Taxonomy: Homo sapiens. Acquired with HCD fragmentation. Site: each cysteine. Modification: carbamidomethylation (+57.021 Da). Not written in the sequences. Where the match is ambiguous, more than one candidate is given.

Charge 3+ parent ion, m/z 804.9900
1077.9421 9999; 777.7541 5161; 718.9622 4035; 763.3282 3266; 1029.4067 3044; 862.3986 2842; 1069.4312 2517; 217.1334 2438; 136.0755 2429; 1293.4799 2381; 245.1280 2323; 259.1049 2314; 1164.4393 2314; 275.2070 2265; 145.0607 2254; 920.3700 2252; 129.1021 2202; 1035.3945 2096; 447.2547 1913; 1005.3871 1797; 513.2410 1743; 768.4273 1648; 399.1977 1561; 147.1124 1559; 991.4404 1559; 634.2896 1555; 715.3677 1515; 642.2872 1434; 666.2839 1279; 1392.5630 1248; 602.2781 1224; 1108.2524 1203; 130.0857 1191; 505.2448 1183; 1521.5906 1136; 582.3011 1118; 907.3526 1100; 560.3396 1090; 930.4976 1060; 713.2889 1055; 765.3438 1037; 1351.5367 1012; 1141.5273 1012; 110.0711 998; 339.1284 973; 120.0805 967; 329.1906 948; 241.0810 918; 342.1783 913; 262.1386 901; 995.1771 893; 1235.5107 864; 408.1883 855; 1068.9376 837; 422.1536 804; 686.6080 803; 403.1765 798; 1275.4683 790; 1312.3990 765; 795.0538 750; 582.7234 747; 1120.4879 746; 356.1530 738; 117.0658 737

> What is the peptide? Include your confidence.
SGNPPFYEEVEEDDYENHDK (90%)

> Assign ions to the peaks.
[(1077.94, "y17^2"), (718.96, "y17^3"), (763.33, "b7"), (1029.41, "y16^2"), (1069.43, "y17-NH3^2"), (217.13, "int. PF-CO"), (136.08, "Y immonium"), (1293.48, "y10"), (245.13, "int. PF"), (259.10, "b3"), (1164.44, "y9"), (145.06, "b2"), (920.37, "y7"), (129.10, "y1-H2O"), (1035.39, "y8"), (513.24, "y4"), (399.20, "y3"), (147.11, "y1"), (634.29, "int. PPFYE"), (642.29, "y5"), (1392.56, "y11"), (130.09, "y1-NH3"), (505.24, "int. PPFY"), (1521.59, "y12"), (907.35, "y14^2"), (765.34, "int. PFYEEV"), (110.07, "H immonium"), (339.13, "b4-NH3"), (120.08, "F immonium"), (342.18, "int. PPF"), (262.14, "y2"), (408.19, "int. PFY"), (1068.94, "y17-H2O^2"), (422.15, "int. YEE"), (403.18, "y6^2"), (1275.47, "y10-H2O"), (582.72, "y9^2"), (1120.49, "b10"), (356.15, "b4"), (117.07, "a2")]